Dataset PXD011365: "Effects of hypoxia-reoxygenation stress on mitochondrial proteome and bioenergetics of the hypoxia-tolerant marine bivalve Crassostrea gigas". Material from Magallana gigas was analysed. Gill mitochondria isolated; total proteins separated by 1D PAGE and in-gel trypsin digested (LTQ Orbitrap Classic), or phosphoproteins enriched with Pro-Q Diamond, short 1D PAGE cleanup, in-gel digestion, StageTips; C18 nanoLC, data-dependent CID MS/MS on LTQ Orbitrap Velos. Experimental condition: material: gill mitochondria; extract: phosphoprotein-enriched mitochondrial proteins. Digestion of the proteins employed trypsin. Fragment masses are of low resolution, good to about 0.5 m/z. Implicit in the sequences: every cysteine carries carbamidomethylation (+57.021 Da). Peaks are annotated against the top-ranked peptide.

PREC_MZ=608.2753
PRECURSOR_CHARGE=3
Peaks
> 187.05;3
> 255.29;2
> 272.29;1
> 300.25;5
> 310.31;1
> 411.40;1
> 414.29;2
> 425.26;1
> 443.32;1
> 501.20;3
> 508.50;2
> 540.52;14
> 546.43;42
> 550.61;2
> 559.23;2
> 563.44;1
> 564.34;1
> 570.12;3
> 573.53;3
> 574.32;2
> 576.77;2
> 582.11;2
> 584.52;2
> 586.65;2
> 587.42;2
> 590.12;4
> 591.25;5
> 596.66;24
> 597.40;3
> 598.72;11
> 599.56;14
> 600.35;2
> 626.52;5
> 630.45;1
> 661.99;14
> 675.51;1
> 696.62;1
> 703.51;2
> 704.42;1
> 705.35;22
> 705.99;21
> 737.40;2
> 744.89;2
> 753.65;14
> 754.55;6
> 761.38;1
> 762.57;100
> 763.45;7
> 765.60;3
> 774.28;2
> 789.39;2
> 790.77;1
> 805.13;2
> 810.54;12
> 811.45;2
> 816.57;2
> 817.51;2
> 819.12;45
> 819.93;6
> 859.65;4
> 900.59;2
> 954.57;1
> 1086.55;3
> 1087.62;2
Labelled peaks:
b_2: 187.05
b_3: 300.25
b_4: 414.29
b_5: 501.20
y_14-H2O^3+: 540.52
y_14^3+ or b_10^2+: 546.43
y_15^3+: 570.12
y_10^2+: 626.52
y_11^2+: 661.99
y_12^2+: 705.35
y_13-H2O^2+ or y_13-NH3^2+: 753.65
y_13^2+: 762.57
b_14^2+: 774.28
y_14^2+: 819.12
y_9-H2O: 1086.55
y_9-H2O iso1: 1087.62
Proposed peptides: {"DALNSAM(ox)DEELARDEK": 0.90}
Formula: C72H119N21O32S; Theoretical neutral mass: 1821.8051 Da; Explained intensity: 60%; Precursor neutral mass: 1821.804 Da